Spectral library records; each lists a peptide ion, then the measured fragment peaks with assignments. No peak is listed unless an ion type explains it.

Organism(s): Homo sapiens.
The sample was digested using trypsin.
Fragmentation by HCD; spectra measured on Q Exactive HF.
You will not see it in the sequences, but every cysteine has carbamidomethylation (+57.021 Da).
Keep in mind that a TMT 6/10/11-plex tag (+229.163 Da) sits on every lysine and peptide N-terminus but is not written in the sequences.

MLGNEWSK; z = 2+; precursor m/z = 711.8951
159.09:26 <immonium W>
230.17:999 <cleaved tag>
333.22:187 <a1+>
361.21:286 <b1+>
376.28:167 <y1+>
446.30:42 <a2+>
463.31:160 <y2+>
474.29:109 <b2+>
531.32:64 <b3+>
617.36:43 <a4+>
645.36:123 <b4+>
649.39:137 <y3+>
746.41:120 <a5+>
760.42:20 <y4-H2O+>
774.40:171 <b5+>
778.43:52 <y4+>
892.47:33 <y5+>
932.49:43 <a6+>
949.49:94 <y6+>
960.48:36 <b6+>
1047.51:21 <b7+>
1062.58:85 <y7+>
Reliability: confident, 99%